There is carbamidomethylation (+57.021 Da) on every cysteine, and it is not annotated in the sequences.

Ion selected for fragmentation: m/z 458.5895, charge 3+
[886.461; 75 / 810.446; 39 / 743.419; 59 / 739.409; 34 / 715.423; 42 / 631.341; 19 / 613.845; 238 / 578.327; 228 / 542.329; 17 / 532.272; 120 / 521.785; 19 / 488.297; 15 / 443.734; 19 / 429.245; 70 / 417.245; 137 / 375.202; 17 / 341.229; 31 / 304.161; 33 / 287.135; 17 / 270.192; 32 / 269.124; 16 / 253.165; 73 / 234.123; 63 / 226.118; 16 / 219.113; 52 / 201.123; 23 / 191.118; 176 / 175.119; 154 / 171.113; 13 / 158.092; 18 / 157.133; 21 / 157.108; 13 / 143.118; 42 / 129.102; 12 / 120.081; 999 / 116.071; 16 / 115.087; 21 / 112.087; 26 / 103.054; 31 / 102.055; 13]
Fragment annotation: {"102.055": "imm E", "112.087": "imm R-NH3", "120.081": "imm F", "143.118": "internal AV-CO", "157.108": "y1-H2O", "158.092": "y1-NH3", "171.113": "internal AV", "175.119": "y1", "191.118": "a2", "219.113": "b2", "270.192": "internal LR", "287.135": "y2-NH3", "304.161": "y2", "341.229": "internal ALR", "417.245": "y3", "443.734": "y8++", "488.297": "b4", "521.785": "y9++", "532.272": "y4", "578.327": "y10++", "613.845": "y11++", "631.341": "y5", "715.423": "a7", "743.419": "b7", "886.461": "y8"}
Top candidate: FALRPSAVDLER (confidence 99%)
PTMs: none; Backbone bonds with an ion: 9 of 11; Species: Aliivibrio salmonicida; Residues the ladder does not order: P5-A7

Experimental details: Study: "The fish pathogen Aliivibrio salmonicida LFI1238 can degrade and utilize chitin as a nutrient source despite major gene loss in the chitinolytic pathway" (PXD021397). The sample comes from Aliivibrio salmonicida LFI1238. Sample conditions: strain: LFI1238; medium: minimal medium with 1% beta-chitin as sole carbon source; time: mid-exponential phase. enzyme=trypsin. Spectra from Q Exactive, fragmentation method HCD.